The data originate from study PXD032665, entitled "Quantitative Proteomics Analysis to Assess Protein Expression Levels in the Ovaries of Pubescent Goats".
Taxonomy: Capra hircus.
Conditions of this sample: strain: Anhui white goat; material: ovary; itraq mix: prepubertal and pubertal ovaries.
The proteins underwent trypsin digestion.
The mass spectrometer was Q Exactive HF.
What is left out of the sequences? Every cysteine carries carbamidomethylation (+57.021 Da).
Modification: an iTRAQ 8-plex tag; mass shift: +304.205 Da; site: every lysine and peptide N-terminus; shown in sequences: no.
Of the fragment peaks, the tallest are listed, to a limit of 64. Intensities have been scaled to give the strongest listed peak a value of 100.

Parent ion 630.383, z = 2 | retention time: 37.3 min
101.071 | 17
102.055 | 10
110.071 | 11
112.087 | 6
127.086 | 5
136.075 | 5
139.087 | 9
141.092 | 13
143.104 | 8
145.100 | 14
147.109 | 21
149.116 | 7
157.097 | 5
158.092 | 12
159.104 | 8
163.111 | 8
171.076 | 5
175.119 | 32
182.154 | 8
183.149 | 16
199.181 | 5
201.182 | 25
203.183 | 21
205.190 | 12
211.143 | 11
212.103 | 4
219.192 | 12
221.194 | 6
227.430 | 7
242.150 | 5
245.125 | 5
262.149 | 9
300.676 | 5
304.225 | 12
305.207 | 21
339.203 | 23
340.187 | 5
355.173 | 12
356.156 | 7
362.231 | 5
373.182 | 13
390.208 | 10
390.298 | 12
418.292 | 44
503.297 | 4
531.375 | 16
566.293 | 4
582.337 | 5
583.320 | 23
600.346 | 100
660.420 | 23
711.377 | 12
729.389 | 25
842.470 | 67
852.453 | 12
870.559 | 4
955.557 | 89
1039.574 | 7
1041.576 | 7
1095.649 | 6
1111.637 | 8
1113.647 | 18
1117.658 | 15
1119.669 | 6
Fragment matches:
101.071: immonium Q
102.055: immonium E
112.087: immonium R-NH3
158.092: y1-NH3
175.119: y1
183.149: int(PI-CO)
211.143: int(PI)
242.150: int(IQ)
245.125: y2-NH3
262.149: y2
300.676: y5 2+
339.203: int(PIQ)
340.187: int(IEP)
373.182: y3-NH3
390.208: y3
390.298: a1
418.292: b1
503.297: y4
531.375: b2
582.337: y5-H2O
583.320: y5-NH3
600.346: y5
660.420: b3
711.377: y6-H2O
729.389: y6
842.470: y7
870.559: b5
Peptide matches:
1) IIEPIQSR (0.99)
Modifications: only the fixed ones; Elemental formula: C49[13C]7H98N15[15N]O16; Calculated monoisotopic mass: 1258.7552 Da; Explained intensity: 53%; Cleavages seen: 7 of 7; Measured neutral mass: 1258.751 Da